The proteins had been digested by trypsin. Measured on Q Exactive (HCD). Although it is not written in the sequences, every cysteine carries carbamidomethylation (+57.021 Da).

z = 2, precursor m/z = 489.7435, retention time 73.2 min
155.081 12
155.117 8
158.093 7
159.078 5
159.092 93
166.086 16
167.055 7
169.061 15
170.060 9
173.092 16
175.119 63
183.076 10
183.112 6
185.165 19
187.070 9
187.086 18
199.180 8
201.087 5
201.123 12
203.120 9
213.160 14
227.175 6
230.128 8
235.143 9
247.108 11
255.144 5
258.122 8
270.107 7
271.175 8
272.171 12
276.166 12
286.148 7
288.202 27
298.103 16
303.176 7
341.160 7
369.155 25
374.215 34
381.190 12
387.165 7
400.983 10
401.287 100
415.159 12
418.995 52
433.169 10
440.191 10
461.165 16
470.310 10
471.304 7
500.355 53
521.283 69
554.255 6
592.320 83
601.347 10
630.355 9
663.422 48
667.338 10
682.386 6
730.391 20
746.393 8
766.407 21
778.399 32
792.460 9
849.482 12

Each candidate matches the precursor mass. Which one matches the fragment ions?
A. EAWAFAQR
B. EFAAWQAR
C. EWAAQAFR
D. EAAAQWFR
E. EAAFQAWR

A. Series b and y, matched ions: 8 for A, 2 for B, 4 for C, 3 for D and 3 for E.

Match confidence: 0.99
Ions assigned: 175.12 is y1+; 303.18 is y2+; 374.22 is y3+; 521.28 is y4+; 592.32 is y5+; 778.40 is y6+; 201.09 is b2+; 387.17 is b3+; 158.09 is y1-NH3+; 286.15 is y2-NH3+; 381.19 is y6-NH3++; 183.08 is b2-H2O+; 369.16 is b3-H2O+; 440.19 is b4-H2O+; 173.09 is a2+; 159.09 is imm(W)
Likely also present: EGEYVLIR/2 at m/z 489.77, with 187.07 is b2+; 288.20 is y2+; 401.29 is y3+; 500.36 is y4+; 663.42 is y5+; 792.46 is y6+; 849.48 is y7+